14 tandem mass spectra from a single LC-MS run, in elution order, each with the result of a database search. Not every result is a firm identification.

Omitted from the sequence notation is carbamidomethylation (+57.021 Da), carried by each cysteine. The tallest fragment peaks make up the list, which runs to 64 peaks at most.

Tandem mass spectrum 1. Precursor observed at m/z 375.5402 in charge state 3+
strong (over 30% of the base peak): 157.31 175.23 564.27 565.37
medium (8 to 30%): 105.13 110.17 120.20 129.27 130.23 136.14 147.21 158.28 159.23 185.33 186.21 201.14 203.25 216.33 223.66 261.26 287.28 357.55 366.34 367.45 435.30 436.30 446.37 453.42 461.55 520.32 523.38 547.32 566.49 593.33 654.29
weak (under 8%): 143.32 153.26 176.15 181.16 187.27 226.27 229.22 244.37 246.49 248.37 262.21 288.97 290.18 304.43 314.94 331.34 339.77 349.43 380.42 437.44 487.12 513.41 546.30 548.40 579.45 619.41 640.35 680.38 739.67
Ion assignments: 147.21 -> y(1) +K; 446.37 -> y(4) +DAL; 223.66 -> y(4)^2; 640.35 -> y(6) +GH; 349.43 -> y(7)^2 +G; 157.31 -> b(2)^2 +RR; 339.77 -> b(7)^2; 110.17 -> imm H
Likeliest peptide: RRGGGGHDALK as its M+1 isotope
Match confidence: likely, 80%
Competing matches: other (long shot, 20%)

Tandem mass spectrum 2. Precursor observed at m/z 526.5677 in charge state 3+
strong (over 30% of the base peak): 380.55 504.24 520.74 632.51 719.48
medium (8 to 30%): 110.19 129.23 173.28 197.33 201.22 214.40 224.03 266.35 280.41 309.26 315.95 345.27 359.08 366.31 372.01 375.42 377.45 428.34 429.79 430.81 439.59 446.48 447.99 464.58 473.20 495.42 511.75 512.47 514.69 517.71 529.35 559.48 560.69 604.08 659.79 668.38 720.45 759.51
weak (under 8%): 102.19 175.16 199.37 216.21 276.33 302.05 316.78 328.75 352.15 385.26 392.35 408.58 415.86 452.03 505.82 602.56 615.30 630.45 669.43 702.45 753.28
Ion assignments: -
Likeliest peptide: unidentified

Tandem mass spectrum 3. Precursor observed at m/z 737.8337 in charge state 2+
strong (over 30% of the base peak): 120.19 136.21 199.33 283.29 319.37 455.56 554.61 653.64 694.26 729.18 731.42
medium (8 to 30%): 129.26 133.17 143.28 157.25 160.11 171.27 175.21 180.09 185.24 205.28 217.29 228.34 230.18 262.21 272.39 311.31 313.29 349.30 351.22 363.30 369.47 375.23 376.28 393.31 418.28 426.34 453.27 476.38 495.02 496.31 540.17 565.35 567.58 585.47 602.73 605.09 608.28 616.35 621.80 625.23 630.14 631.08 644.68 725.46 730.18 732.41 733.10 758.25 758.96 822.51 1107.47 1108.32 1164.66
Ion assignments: 175.21 -> y(1) +R; 262.21 -> y(2) +S; 319.37 -> y(3) +G; 418.28 -> y(4) +V; 565.35 -> y(5) +M[Oxidation]; 694.26 -> y(6) +E; 822.51 -> y(7) +Q; 1164.66 -> y(10) +DNI; 311.31 -> b(2) +FY; 426.34 -> b(3) +D; 540.17 -> b(4) +N; 653.64 -> b(5) +I; 157.25 -> y(1)-18; 283.29 -> a(2); 729.18 -> parent-18^2; 136.21 -> imm Y
Likeliest peptide: FYDNIQEM[Oxidation]VGSR
Match confidence: near certain, 99%

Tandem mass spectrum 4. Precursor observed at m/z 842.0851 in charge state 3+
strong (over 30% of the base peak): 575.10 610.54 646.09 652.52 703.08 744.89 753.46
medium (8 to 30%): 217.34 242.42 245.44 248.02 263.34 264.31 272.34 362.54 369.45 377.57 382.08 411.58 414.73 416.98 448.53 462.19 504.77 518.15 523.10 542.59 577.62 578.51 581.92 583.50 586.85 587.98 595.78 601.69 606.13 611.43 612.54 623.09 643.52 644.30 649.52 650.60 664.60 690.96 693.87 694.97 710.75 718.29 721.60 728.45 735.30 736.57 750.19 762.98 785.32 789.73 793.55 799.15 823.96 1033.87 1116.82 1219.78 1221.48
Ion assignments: -
Likeliest peptide: none found

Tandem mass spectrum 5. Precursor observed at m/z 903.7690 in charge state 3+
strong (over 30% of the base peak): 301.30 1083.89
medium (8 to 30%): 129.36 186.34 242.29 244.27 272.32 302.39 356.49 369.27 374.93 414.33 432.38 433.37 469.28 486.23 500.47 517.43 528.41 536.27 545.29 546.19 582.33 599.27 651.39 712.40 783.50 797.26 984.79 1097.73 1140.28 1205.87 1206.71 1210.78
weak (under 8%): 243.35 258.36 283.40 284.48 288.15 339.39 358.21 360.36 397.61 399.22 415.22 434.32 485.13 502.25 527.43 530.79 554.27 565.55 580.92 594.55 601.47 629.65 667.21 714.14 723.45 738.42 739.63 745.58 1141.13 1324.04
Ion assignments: -
Likeliest peptide: no reliable match

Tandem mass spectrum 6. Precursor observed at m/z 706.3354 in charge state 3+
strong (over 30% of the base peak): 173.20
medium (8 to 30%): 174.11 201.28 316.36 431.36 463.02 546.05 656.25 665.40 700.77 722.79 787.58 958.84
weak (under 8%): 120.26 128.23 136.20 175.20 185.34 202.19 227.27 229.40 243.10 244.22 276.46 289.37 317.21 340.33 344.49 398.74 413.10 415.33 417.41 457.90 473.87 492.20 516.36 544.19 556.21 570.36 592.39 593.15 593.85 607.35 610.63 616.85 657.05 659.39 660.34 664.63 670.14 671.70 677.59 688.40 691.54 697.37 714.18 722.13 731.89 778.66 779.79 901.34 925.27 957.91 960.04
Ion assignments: 289.37 -> y(2) +NR; 417.41 -> y(3) +Q; 659.39 -> y(5) +LE; 722.79 -> y(11)^2; 787.58 -> y(12)^2 +E; 958.84 -> y(15)^2 +DDL; 201.28 -> b(2) +SI; 316.36 -> b(3) +D; 431.36 -> b(4) +D; 173.20 -> a(2); 665.40 -> b(11)^2 or y(10)^2; 700.77 -> parent-18^3; 136.20 -> imm Y
Likeliest peptide: SIDDLEDQLYHQ[Deamidated]LEQNR
Match confidence: toss-up, 40%
Competing matches: SIDDLEDQLYHQLEQNR as its M+1 isotope (long shot, 35%); SIDDLEDQ[Deamidated]LYHQLEQNR (long shot, 15%)

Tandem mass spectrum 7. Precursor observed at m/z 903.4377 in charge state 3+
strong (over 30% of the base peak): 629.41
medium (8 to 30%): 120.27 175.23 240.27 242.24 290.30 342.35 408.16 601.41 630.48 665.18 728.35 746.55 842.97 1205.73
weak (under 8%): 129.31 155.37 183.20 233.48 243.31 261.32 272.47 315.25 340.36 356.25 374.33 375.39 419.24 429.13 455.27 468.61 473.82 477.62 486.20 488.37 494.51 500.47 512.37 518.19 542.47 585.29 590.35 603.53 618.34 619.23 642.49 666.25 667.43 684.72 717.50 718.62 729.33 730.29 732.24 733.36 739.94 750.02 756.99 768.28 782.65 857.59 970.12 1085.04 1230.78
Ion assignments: 175.23 -> y(1) +R; 290.30 -> y(2) +D; 419.24 -> y(3) +E; 629.41 -> y(5) +PL; 728.35 -> y(6) +V; 518.19 -> b(4); 665.18 -> b(5) +F; 240.27 -> b(2)-18; 120.27 -> imm F; 630.48 -> y(5) iso1; 729.33 -> y(6) iso1
Likeliest peptide: EKPYFPIPEDCTFIQN[Deamidated]VPLEDR
Match confidence: toss-up, 40%
Competing matches: EKPYFPIPEDCTFIQNVPLEDR as its M+1 isotope (toss-up, 40%); other (long shot, 20%)
The extra dalton could be deamidation or an isotope peak.

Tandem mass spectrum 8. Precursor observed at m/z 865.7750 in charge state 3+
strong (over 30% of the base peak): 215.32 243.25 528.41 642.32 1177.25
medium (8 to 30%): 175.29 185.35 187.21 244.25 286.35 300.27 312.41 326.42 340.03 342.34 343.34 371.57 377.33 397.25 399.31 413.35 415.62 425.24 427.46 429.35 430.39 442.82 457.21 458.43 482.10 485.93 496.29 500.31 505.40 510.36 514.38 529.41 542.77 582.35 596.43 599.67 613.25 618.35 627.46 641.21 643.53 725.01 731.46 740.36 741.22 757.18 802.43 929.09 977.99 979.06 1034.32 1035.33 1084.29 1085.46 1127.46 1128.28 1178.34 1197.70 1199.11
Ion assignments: 175.29 -> y(1) +R; 425.24 -> y(3) +IH; 642.32 -> y(5) +GC; 485.93 -> y(9)^2; 514.38 -> y(10)^2 +G; 1197.70 -> y(12) +LG; 1127.46 -> y(23)^2; 1177.25 -> y(24)^2 +V; 243.25 -> b(2) +LE; 342.34 -> b(3) +V; 457.21 -> b(4) +D; 528.41 -> b(5) +A; 641.21 -> b(6) +I; 510.36 -> b(5)-18; 215.32 -> a(2); 740.36 -> b(7) or y(6)-17; 529.41 -> b(5) iso1
Likeliest peptide: LEVDAIVNAAN[Deamidated]SSLLGGGGVDGCIHR
Match confidence: toss-up, 45%
Competing matches: LEVDAIVN[Deamidated]AANSSLLGGGGVDGCIHR (toss-up, 40%); LEVDAIVNAANSSLLGGGGVDGCIHR as its M+1 isotope (long shot, 5%)

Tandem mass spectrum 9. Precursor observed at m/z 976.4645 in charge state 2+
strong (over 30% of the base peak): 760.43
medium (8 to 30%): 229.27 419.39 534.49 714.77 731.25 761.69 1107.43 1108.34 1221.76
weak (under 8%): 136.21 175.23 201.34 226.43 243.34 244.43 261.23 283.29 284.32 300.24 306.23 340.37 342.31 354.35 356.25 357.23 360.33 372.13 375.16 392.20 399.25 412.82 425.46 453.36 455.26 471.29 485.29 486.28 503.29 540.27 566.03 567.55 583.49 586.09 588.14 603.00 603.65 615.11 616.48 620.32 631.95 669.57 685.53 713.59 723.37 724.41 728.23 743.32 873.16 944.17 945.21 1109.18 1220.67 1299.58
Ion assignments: 175.23 -> y(1) +R; 306.23 -> y(2) +M; 419.39 -> y(3) +I; 534.49 -> y(4) +D; 760.43 -> y(6) +PE; 1107.43 -> y(9) +YAI; 1220.67 -> y(10) +I; 229.27 -> b(2) +VE; 360.33 -> b(3) +M; 731.25 -> b(6) +ENQ; 342.31 -> b(3)-18; 471.29 -> b(4)-18; 201.34 -> a(2); 136.21 -> imm Y; 1108.34 -> y(9) iso1
Likeliest peptide: VEMENQIYAIPEDIMR as its M+1 isotope
Match confidence: very likely, 85%
Competing matches: other (long shot, 15%)

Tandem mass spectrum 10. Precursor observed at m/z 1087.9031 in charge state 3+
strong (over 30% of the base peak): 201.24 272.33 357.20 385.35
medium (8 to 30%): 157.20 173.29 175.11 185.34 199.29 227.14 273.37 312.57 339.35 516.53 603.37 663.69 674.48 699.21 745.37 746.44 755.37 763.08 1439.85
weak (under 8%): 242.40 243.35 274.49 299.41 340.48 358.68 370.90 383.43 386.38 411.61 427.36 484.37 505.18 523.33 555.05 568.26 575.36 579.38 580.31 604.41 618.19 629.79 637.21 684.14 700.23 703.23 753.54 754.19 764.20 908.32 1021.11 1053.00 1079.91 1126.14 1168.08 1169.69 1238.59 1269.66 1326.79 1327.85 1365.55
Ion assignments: 175.11 -> y(1) +R; 516.53 -> y(5); 603.37 -> y(6) +S; 674.48 -> y(7) +A; 745.37 -> y(8) +A; 1269.66 -> y(12); 1326.79 -> y(13) +G; 763.08 -> y(15)^2 +PT; 201.24 -> b(2) +TV; 272.33 -> b(3) +A; 385.35 -> b(4) +I; 755.37 -> b(8); 157.20 -> y(1)-18; 357.20 -> a(4); 1169.69 -> a(12); 173.29 -> a(2) or y(3)^2; 663.69 -> b(13)^2 or y(13)^2; 386.38 -> b(4) iso1; 604.41 -> y(6) iso1; 746.44 -> y(8) iso1; 1327.85 -> y(13) iso1
Likeliest peptide: TVAIPSGESQINQIALNPTGTFLYAASGNAVR as its M+1 isotope
Match confidence: likely, 75%
Competing matches: TVAIPSGESQIN[Deamidated]QIALNPTGTFLYAASGNAVR (long shot, 5%); other (long shot, 20%)

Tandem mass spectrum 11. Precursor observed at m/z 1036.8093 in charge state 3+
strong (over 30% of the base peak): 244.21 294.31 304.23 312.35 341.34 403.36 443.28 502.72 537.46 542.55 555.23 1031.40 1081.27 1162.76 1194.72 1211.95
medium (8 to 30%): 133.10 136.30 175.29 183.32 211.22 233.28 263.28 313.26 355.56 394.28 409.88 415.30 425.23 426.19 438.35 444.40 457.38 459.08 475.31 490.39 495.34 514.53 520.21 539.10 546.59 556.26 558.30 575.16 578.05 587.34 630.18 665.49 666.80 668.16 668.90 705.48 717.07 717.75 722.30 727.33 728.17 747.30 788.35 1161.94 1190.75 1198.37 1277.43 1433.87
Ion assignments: 175.29 -> y(1) +R; 312.35 -> y(2) +H; 1190.75 -> y(10); 1031.40 -> y(18)^2; 1211.95 -> y(21)^2 +VYV; 1277.43 -> y(22)^2 +M; 244.21 -> b(2) +DQ; 341.34 -> b(3) +P; 294.31 -> y(2)-18; 537.46 -> b(5)-18; 136.30 -> imm Y
Likeliest peptide: DQPLTMVYVPDGGYSYMTTDATEFLHR as its M+1 isotope
Match confidence: long shot, 30%
Competing matches: other (likely, 70%)

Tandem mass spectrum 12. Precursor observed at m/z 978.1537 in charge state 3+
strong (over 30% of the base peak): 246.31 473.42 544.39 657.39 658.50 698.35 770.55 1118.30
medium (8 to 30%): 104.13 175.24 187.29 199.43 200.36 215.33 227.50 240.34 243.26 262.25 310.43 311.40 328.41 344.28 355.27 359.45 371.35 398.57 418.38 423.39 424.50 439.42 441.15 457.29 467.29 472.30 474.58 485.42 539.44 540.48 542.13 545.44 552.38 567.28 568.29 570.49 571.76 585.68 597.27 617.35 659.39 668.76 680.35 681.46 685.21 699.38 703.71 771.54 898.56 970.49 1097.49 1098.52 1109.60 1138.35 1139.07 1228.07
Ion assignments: 175.24 -> y(1) +R; 246.31 -> y(2) +A; 359.45 -> y(3) +L; 473.42 -> y(4) +N; 544.39 -> y(5) +A; 657.39 -> y(6) +L; 770.55 -> y(7) +L; 898.56 -> y(8) +Q; 485.42 -> y(9)^2 +A; 328.41 -> b(3) +LLT; 570.49 -> b(5) +LE; 698.35 -> b(6) +Q; 1138.35 -> b(20)^2; 310.43 -> b(3)-18; 423.39 -> b(4)-18; 552.38 -> b(5)-18; 199.43 -> a(2); 104.13 -> imm M; 474.58 -> y(4) iso1; 545.44 -> y(5) iso1; 658.50 -> y(6) iso1; 699.38 -> b(6) iso1; 771.54 -> y(7) iso1
Likeliest peptide: LLTLEQPQGDSMMTCEQAQLLANLAR as its M+1 isotope
Match confidence: likely, 80%
Competing matches: other (long shot, 20%)

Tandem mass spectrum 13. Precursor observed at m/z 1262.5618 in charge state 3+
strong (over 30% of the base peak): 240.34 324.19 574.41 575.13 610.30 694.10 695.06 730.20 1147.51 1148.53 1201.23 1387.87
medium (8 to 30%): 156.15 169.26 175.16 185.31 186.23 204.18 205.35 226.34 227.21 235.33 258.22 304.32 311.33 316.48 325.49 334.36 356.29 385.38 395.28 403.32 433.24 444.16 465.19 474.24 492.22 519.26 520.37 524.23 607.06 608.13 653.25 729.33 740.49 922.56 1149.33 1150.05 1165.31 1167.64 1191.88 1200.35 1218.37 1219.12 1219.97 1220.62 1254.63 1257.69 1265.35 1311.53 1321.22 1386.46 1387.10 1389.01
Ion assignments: 175.16 -> y(1) +R; 304.32 -> y(2) +E; 433.24 -> y(3) +E; 520.37 -> y(4) +S; 922.56 -> y(8); 1147.51 -> y(10) +PQ; 574.41 -> y(10)^2; 694.10 -> y(13)^2 +PAA; 524.23 -> b(5); 169.26 -> b(2)-18; 740.49 -> b(14)^2 or a(7); 1148.53 -> y(10) iso1
Likeliest peptide: DASSYLMMEHVSGALSDLSFGEAPAAPQPSMSSEER as its M+1 isotope
Match confidence: likely, 65%
Competing matches: DASSYLMMEHVSGALSDLSFGEAPAAPQ[Deamidated]PSMSSEER (long shot, 15%); other (long shot, 20%)
The extra dalton could be deamidation or an isotope peak.

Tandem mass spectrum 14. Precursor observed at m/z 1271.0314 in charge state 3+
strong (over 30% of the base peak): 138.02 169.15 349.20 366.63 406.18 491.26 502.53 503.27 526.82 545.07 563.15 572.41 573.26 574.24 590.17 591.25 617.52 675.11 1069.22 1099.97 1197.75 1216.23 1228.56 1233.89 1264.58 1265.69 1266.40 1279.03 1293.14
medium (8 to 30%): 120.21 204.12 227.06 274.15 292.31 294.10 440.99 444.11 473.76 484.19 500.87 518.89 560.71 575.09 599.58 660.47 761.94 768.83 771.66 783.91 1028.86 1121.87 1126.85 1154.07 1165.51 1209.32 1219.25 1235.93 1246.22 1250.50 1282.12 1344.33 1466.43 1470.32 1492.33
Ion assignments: 572.41 -> y(5); 274.15 -> b(3) +ATT; 484.19 -> b(5) +LP
Likeliest peptide: ATTLPPAPVTTATRATSRVVTIAARPTTTTAYPATQR
Match confidence: long shot, 25%
Competing matches: TATSLAEGLSLVVSPDSIHSVAPENEGRLVHIIGALR as its M+2 isotope (long shot, 20%); other (toss-up, 55%)
Different peptides fit this precursor.

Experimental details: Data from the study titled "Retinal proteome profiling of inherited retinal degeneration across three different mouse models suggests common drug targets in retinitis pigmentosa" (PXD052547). Taxonomy: Mus musculus. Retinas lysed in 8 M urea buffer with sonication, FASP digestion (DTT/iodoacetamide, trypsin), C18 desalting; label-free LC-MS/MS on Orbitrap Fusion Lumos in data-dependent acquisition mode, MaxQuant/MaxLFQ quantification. Experimental condition: material: retina; genotype: RhoP23H/WT heterozygous; health: retinitis pigmentosa model (autosomal dominant). The enzyme used for digestion was trypsin. The peptide ions were fragmented by HCD; the mass spectrometer was Orbitrap Fusion Lumos. Fragments were measured at unit resolution, so match them within 0.5 m/z.